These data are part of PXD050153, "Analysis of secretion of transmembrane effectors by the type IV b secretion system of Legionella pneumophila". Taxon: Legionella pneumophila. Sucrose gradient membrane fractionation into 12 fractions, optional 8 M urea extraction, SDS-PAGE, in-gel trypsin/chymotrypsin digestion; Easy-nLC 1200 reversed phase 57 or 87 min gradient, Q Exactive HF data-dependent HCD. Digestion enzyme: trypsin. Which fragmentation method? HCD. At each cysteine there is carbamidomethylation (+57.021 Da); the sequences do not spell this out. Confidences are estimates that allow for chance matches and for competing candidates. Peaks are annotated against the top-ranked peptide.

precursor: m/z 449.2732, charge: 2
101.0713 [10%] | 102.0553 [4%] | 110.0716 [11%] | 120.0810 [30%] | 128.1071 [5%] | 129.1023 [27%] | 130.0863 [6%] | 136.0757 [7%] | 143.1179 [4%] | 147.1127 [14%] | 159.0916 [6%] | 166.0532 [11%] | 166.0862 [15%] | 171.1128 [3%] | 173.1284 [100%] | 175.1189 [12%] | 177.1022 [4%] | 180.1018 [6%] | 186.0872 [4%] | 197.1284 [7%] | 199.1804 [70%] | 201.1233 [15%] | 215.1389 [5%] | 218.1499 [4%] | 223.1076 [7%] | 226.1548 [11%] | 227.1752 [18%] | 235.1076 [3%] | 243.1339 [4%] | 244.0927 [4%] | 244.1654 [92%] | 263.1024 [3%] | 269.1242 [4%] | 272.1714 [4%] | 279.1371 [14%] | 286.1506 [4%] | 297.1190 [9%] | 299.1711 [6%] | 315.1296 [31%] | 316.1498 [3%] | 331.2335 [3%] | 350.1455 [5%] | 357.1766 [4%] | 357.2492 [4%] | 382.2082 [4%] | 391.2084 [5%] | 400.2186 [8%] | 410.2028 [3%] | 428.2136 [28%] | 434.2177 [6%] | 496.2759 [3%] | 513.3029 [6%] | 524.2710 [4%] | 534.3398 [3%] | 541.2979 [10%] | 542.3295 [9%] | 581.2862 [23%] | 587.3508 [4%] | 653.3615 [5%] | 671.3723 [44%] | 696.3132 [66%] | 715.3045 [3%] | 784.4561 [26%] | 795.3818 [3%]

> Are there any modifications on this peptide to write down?
The answer is no.

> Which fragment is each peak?
147.1127 = y1 +K | 244.1654 = y2 +P | 357.2492 = y3 +I | 542.3295 = y5 +NA | 671.3723 = y6 +E | 784.4561 = y7 +L | 227.1752 = b2 +IL | 541.2979 = b5 +ENA | 129.1023 = y1-H2O | 130.0863 = y1-NH3 | 226.1548 = y2-H2O | 653.3615 = y6-H2O | 524.2710 = b5-NH3 | 199.1804 = a2 | 513.3029 = a5 | 297.1190 = int(ENA-H2O) | 299.1711 = int(NAI) | 315.1296 = int(ENA) | 357.1766 = int(LEN) | 428.2136 = int(LENA) | 102.0553 = imm E

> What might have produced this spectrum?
{"ILENAIPK": "very strong, 99%"}

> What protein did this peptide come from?
Saccharopine dehydrogenase family protein (JBJ86_01915, A0A2S6F8L1), residues 283 to 290 (shared; other genes: 3).

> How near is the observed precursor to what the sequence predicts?
theoretical_mz=449.2738; error=-1.4 ppm.

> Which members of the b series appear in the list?
b2 and b5.

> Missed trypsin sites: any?
Count: 0.